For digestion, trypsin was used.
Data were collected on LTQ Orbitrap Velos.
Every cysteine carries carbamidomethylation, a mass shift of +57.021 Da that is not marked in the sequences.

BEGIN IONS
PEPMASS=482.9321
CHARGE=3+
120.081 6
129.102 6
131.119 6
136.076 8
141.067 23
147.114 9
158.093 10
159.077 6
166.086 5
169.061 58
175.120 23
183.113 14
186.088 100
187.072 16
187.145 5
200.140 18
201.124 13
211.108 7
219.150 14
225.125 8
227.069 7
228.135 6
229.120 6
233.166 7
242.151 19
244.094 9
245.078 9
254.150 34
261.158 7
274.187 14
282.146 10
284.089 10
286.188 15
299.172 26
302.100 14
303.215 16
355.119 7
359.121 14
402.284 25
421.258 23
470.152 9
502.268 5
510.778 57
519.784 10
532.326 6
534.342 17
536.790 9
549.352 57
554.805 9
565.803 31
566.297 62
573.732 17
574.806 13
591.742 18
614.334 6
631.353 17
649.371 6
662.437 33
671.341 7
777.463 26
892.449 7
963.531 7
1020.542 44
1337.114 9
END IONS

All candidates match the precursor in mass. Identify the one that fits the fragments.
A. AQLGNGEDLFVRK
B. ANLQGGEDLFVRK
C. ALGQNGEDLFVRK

The peptide is ANLQGGEDLFVRK (B). Matched b and y ions stand at 7 for A, 13 for B and 8 for C.

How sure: secure
Assignments:
- y1, 147.114
- y2, 303.215
- y3, 402.284
- y4, 549.352
- y5, 662.437
- y6, 777.463
- y8, 963.531
- y9, 1020.542
- y9^2, 510.778
- y10^2, 574.806
- y11^2, 631.353
- b2, 186.088
- b3, 299.172
- y1-H2O, 129.102
- y2-NH3, 286.188
- y4-NH3, 532.326
- y9-NH3^2, 502.268
- y10-H2O^2, 565.803
- y10-NH3^2, 566.297
- b2-NH3, 169.061
- b3-NH3, 282.146
- a2, 158.093
- int. GE-CO, 159.077
- int. GE, 187.072
- int. NL-CO, 200.140
- int. DL-CO, 201.124
- int. ED-H2O, 227.069
- int. NL, 228.135
- int. DL, 229.120
- int. LQ, 242.151
- int. GGE, 244.094
- int. ED, 245.078
- int. GED-H2O, 284.089
- int. GED, 302.100
- int. GGED, 359.121
- imm(F), 120.081